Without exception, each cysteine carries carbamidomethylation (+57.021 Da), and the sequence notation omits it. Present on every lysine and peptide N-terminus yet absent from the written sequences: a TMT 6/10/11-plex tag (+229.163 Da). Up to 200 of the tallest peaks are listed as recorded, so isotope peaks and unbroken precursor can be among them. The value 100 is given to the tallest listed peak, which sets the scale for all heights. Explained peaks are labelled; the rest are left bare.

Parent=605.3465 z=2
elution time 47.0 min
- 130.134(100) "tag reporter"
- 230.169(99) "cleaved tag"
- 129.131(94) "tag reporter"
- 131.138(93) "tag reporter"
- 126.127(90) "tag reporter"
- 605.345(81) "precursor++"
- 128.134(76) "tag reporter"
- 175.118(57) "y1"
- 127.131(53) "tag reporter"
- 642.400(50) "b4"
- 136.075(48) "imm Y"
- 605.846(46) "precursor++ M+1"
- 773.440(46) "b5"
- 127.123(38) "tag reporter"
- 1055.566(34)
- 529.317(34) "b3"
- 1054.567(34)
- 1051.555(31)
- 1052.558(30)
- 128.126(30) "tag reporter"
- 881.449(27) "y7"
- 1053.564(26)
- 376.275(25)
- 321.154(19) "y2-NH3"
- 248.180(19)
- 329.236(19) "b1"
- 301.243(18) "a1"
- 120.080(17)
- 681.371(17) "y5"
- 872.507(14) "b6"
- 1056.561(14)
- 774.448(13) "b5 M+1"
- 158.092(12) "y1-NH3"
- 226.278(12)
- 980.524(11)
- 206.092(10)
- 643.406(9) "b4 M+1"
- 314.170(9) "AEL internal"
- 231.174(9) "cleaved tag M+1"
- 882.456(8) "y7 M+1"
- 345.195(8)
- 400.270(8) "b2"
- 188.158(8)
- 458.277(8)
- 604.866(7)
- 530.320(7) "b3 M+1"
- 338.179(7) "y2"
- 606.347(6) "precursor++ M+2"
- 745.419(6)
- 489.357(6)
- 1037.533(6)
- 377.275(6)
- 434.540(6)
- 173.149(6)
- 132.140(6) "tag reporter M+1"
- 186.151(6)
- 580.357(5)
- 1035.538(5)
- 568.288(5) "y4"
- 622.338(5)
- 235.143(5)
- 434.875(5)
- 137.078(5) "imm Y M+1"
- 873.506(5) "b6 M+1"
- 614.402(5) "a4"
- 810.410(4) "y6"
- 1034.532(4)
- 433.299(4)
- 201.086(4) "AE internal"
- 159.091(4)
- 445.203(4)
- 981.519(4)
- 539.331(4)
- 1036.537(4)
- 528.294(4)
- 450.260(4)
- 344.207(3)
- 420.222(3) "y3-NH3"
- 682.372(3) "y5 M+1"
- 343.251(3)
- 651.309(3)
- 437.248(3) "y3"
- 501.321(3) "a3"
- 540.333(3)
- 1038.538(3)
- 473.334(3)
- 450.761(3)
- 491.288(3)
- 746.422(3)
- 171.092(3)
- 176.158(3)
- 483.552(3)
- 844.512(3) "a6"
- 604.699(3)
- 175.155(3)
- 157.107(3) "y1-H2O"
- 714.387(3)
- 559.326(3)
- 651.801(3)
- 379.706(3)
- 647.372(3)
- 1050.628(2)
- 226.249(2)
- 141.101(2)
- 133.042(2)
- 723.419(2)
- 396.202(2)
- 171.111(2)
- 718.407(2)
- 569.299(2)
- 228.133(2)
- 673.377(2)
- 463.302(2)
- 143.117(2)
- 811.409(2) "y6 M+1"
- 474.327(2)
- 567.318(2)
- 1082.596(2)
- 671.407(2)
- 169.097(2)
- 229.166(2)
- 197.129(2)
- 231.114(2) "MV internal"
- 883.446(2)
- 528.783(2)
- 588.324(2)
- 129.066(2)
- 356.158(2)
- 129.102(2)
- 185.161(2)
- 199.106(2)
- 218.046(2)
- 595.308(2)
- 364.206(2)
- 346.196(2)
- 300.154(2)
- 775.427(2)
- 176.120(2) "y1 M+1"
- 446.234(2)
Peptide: VAELMVYR
How sure: 99%
Mods: only the fixed ones; Theoretical neutral mass: 1208.6790 Da; Precursor mass error: -0.5 ppm; Explained intensity: 71%; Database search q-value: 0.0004; Source protein: TELO2-interacting protein 1 homolog (TTI1, O43156); Residues: 268-275

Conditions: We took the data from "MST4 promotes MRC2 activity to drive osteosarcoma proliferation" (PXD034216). Species: Homo sapiens. Sample conditions: strain: SaOS-2; material: osteosarcoma cells; tmt mix: MST4 overexpression and empty vector control, three replicates each. Proteolysis: trypsin. Precursors were fragmented using HCD; instrument: Orbitrap Fusion.